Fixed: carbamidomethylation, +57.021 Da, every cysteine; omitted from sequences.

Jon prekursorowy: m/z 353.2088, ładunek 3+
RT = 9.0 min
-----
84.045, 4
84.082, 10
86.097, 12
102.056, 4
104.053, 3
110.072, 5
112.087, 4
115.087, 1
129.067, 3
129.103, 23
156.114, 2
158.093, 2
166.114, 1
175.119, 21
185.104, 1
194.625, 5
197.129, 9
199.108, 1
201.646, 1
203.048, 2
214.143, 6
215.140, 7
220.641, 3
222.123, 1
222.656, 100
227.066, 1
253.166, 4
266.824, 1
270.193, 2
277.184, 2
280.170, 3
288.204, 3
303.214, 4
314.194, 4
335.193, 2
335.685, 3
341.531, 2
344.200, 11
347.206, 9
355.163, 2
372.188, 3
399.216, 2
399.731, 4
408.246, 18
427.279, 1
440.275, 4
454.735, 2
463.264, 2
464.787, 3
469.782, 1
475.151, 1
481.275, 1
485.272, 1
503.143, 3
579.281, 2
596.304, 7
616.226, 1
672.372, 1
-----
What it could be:
#1 EIKQDIRR, 99%
Theoretical neutral mass: 1056.6040 Da
Precursor mass error: +0.5 ppm
Intensity explained: 71%
Backbone bonds with an ion: 7 of 7
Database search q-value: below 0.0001
From protein: Small ribosomal subunit protein uS13 (rpsM, Q0RRP6)
Protein positions: 73-80
Species: Frankia alni
Precursor neutral mass: 1056.605 Da
Order not fixed by the main ion series: none
Ion assignments: 175.119 y1 | 166.114 y2^2 | 222.656 y3^2 | 280.170 y4^2 | 344.200 y5^2 | 408.246 y6^2 | 464.787 y7^2 | 158.093 y1-NH3 | 314.194 y2-NH3 | 427.279 y3-NH3 | 214.143 y3-NH3^2 | 335.193 y5-H2O^2 | 335.685 y5-NH3^2 | 399.731 y6-NH3^2 | 481.275 b4-H2O | 596.304 b5-H2O | 102.056 a1 | 215.140 a2 | 347.206 p-H2O^3 | 270.193 IR internal | 372.188 KQD internal | 485.272 IKQD internal | 84.045 immonium E-H2O | 84.082 immonium K-NH3 | 86.097 immonium L/I | 112.087 immonium R-NH3

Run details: Sample organism: Frankia alni ACN14a. Sample details: strain: ACN14a. Peptides were generated by digestion with trypsin. Acquired on Q Exactive.